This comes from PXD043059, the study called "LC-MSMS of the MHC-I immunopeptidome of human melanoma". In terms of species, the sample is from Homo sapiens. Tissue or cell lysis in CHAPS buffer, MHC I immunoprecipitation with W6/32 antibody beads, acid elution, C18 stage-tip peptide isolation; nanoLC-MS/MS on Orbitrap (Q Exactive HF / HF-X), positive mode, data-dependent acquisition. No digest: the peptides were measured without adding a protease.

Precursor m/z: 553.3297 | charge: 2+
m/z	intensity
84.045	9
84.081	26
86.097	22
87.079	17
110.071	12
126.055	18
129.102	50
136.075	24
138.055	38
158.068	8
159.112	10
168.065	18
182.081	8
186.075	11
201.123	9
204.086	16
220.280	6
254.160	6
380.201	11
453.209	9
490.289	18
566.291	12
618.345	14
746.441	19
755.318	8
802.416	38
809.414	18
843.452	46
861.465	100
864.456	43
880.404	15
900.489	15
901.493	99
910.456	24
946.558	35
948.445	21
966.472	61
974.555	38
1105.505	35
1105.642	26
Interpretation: RPVHQKDIL (secure)
Mods: none
Intensity explained: 37%
Bonds covered: 6 of 8
Species: Homo sapiens
Measured neutral mass: 1104.645 Da
Order taken from the database: R1-P2, V3-H4
Peak annotations:
84.045	9	imm Q-NH3
84.081	26	imm K-NH3
86.097	22	imm L/I
87.079	17	?
110.071	12	imm H
126.055	18	?
129.102	50	?
136.075	24	?
138.055	38	?
158.068	8	?
159.112	10	?
168.065	18	?
182.081	8	?
186.075	11	?
201.123	9	?
204.086	16	?
220.280	6	?
254.160	6	b2
380.201	11	?
453.209	9	?
490.289	18	b4
566.291	12	?
618.345	14	b5
746.441	19	b6
755.318	8	?
802.416	38	?
809.414	18	?
843.452	46	b7-H2O
861.465	100	b7
864.456	43	?
880.404	15	?
900.489	15	?
901.493	99	?
910.456	24	?
946.558	35	a8
948.445	21	?
966.472	61	?
974.555	38	b8
1105.505	35	?
1105.642	26	parent